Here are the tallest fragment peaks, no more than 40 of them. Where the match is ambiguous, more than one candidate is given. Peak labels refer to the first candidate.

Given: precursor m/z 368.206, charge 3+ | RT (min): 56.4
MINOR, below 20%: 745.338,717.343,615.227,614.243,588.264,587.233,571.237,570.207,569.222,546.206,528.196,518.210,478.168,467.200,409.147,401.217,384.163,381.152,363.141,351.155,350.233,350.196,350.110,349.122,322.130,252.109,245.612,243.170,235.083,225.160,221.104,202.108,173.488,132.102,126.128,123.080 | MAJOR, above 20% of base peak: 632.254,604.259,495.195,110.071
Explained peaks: y1 132.10, b2 252.11, b4 495.20, b5 632.25, b6 745.34, b2-NH3 235.08, b3-H2O 349.12, b3-NH3 350.11, b4-NH3 478.17, b5-H2O 614.24, b5-NH3 615.23, a4 467.20, a5 604.26, a6 717.34, internal HDQ 381.15, internal HDQH 518.21, imm H 110.07
What it could be:
#1 NHDQHLLLL [99%]
Mods: none | Molecular formula: C49H79N15O14 | Intensity explained: 75% | Source protein: PHD finger protein 14 (PHF14, O94880) | Protein positions: 734-742 | Observed mass: 1101.596 Da | Residues the ladder does not order: N1-H2, D3-Q4

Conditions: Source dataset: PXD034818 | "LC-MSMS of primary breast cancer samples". Source species: Homo sapiens. Sample conditions: material: primary breast tumour tissue; clinical group: breast cancer; treatment: none (no chemotherapy before resection); extract: MHC class I-associated peptides. Protease digestion: not performed. The instrument was Orbitrap Fusion.